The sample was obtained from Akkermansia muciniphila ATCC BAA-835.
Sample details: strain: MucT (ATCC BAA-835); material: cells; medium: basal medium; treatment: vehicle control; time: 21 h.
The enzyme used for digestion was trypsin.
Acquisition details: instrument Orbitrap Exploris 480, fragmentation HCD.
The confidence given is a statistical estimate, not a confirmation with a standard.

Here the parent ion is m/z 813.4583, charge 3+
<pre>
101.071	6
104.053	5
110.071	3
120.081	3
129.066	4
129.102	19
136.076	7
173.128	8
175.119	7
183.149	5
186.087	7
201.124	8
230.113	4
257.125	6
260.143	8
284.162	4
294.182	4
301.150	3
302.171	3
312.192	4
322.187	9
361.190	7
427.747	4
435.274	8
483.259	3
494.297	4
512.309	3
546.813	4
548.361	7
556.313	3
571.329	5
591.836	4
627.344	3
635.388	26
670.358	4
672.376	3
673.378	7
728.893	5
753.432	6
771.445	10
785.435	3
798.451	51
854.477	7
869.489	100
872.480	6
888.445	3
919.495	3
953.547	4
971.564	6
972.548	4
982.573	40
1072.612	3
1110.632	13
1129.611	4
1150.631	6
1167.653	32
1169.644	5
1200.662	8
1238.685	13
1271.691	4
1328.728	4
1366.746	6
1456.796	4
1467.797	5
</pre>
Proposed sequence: MKTPITVTVTGAAGQIAYSLLFR - very high
Formula: C111H184N28O31S
Monoisotopic mass: 2437.3403 Da
Protein: Malate dehydrogenase (mdh, B2UKY5)
Location: 1-23
Measured neutral mass: 2437.353 Da
Identified fragments: 175.12 y1, 322.19 y2, 435.27 y3, 548.36 y4, 635.39 y5, 798.45 y6, 869.49 y7, 982.57 y8, 1110.63 y9, 1167.65 y10, 1238.69 y11, 1366.75 y13, 1467.80 y14, 260.14 b2, 361.19 b3, 571.33 b5, 672.38 b6, 771.45 b7, 872.48 b8, 971.56 b9, 1072.61 b10, 1200.66 b12, 1271.69 b13, 1328.73 b14, 1456.80 b15, 728.89 b15^2, 785.44 b16^2, 546.81 y9-H2O^2, 1150.63 y10-NH3, 753.43 b7-H2O, 854.48 b8-H2O, 427.75 b8-H2O^2, 953.55 b9-H2O, 556.31 b11-H2O^2, 591.84 b12-H2O^2, 627.34 b13-H2O^2, 129.07 int GA, 173.13 int TV-CO, 186.09 int GQ, 201.12 int TV, 230.11 int TGA, 257.13 int AGQ, 284.16 int TVT-H2O, 294.18 int TPI-H2O, 301.15 int TGAA, 302.17 int TVT, 312.19 int TPI, 512.31 int PITVT, 101.07 immonium Q, 104.05 immonium M, 120.08 immonium F, 136.08 immonium Y